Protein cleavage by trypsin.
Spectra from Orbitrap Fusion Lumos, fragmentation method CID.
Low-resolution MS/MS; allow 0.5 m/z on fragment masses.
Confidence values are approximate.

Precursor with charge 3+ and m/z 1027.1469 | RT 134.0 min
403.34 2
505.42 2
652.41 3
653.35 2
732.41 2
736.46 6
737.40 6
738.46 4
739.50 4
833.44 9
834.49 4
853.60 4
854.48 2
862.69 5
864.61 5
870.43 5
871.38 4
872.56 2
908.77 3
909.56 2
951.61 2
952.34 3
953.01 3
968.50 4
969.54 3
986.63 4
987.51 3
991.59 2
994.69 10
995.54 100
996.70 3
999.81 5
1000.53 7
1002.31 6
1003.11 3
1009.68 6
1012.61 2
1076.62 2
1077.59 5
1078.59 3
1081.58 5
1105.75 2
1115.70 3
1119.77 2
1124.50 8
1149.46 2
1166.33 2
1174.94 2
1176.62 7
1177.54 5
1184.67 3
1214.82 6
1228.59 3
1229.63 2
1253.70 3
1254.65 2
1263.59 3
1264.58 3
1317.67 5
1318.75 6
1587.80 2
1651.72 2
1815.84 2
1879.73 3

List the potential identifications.
#1 [+229.1629]-QQMDTPM[+15.9949]VSC[+57.0215]GNEQFLDNSFEK[+229.1629] (prob. 0.95)

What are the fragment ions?
833.44 = b5, 1176.62 = b8, 1177.54 = b8 isotope, 1081.58 = y7, 1077.59 = b7, 968.50 = y6, 834.49 = b5 isotope, 1228.59 = y8, 1263.59 = b9, 1264.58 = b9 isotope, 652.41 = y3, 1078.59 = b7 isotope, 505.42 = y2, 732.41 = b4, 1229.63 = y8 isotope

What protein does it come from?
Centriolar coiled-coil protein of 110 kDa (CCP110, O43303), residues 562 to 583.

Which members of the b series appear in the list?
b4, b5, b7, b8 and b9.

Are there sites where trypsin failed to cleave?
Zero missed sites.